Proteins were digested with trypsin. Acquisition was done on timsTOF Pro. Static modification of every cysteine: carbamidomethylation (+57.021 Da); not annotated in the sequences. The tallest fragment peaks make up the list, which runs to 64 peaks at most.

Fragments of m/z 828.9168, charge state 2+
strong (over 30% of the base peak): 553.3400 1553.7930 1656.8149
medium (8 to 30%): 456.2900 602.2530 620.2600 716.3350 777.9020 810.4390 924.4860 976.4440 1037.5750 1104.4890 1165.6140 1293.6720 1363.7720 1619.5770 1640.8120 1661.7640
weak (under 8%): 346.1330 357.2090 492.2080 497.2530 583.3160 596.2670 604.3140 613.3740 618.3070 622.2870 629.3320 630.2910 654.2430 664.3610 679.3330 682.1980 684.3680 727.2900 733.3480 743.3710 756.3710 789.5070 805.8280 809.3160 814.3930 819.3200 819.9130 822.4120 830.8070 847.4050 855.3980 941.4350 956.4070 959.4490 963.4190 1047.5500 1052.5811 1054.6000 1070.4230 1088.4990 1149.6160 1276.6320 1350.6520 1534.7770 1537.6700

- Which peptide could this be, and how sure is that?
  * EYAQQLNQEPPLAR, probability 0.99

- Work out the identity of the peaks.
  1656.8149 [parent], 553.3400 [y_5], 924.4860 [y_8], 1104.4890 [b_9], 1037.5750 [y_9], 1293.6720 [y_11], 810.4390 [y_7], 1165.6140 [y_10], 456.2900 [y_4], 620.2600 [b_5], 602.2530 [b_5-H2O], 716.3350 [b_6-NH3], 819.9130 [parent-H2O++], 1276.6320 [y_11-NH3], 492.2080 [b_4], 733.3480 [b_6], 583.3160 [y_10++], 847.4050 [b_7], 664.3610 [y_6-H2O], 346.1330 [b_3-H2O]

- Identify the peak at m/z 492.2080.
  m/z 492.2080 corresponds to b_4, i.e. the first 4 residues (EYAQ), charge 1+.

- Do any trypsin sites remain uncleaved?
  No missed cleavages.

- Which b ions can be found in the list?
  b4, b5, b6, b7 and b9.

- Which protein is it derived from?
  1,3-beta-glucan synthase (PDIGIT_LOCUS12006, A0A9W4XSC3), residues 516 to 529.